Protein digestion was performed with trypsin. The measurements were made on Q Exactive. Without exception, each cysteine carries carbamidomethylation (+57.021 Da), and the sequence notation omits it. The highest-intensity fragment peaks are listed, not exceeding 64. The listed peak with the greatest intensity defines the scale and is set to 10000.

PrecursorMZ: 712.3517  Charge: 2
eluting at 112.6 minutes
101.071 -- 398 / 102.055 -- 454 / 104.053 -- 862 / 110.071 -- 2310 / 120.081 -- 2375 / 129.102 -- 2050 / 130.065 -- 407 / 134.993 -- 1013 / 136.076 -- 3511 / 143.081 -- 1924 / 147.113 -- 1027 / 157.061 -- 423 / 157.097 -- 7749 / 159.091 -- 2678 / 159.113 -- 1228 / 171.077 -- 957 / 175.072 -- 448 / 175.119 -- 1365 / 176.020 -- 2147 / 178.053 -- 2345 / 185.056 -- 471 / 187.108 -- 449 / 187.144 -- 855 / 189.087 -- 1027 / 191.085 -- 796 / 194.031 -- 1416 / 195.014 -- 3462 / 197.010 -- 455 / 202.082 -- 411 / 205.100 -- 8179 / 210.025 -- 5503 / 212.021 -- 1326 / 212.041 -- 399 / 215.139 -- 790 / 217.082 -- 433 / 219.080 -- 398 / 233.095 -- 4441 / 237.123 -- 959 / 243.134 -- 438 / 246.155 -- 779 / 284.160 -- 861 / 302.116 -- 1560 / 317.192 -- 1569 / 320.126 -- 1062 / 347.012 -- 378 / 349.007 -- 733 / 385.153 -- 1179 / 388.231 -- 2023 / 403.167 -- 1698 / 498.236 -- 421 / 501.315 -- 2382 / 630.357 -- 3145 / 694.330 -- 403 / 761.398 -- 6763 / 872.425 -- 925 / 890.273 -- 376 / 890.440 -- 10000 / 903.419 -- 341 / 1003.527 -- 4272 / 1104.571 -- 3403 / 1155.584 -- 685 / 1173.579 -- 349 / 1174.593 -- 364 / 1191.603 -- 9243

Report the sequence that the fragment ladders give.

For the precursor at m/z 712.3517 in charge state 2+, the neutral mass is 1422.689 Da.

y-ion series, C-terminus onward, starting at 19.018 (water plus a proton):
y1 175.119: +156.101 = R
y2 246.155: +71.036 = A
y3 317.192: +71.037 = A
y4 388.231: +71.039 = A
y5 501.315: +113.084 = L/I
y6 630.357: +129.042 = E
y7 761.398: +131.041 = M
y8 890.440: +129.042 = E
y9 1003.527: +113.087 = L/I
y10 1104.571: +101.044 = T
y11 1191.603: +87.032 = S
End of the y ladder to MH+: 232.09 = perhaps M + T (order unknown)

The b ions, taken from the N-terminus, build up from a proton (1.007):
b2 233.095: +232.088 = perhaps M + T (order unknown)
b3 320.126: +87.031 = S

Combined: [gap 232.088]STLEMELAAAR. These steps give only the mass of each gap. Mass does not tell L from I, so L stands for either.

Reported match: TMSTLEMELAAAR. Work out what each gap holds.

The gap of 232.088 is TM, calculated 232.088.
Its calculated mass is 1422.685 Da, and the precursor gives 1422.689.

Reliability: 99%
Peak identities: 102.055: imm E | 104.053: imm M | 143.081: internal AA | 171.077: internal ST-H2O | 175.119: y1 | 187.144: internal TL-CO | 189.087: internal ST | 191.085: internal MS-CO | 205.100: a2 | 215.139: internal TL | 219.080: internal MS | 233.095: b2 | 243.134: internal LE | 246.155: y2 | 302.116: b3-H2O | 317.192: y3 | 320.126: b3 | 388.231: y4 | 403.167: b4-H2O | 501.315: y5 | 630.357: y6 | 761.398: y7 | 872.425: y8-H2O | 890.440: y8 | 1003.527: y9 | 1104.571: y10 | 1173.579: y11-H2O | 1191.603: y11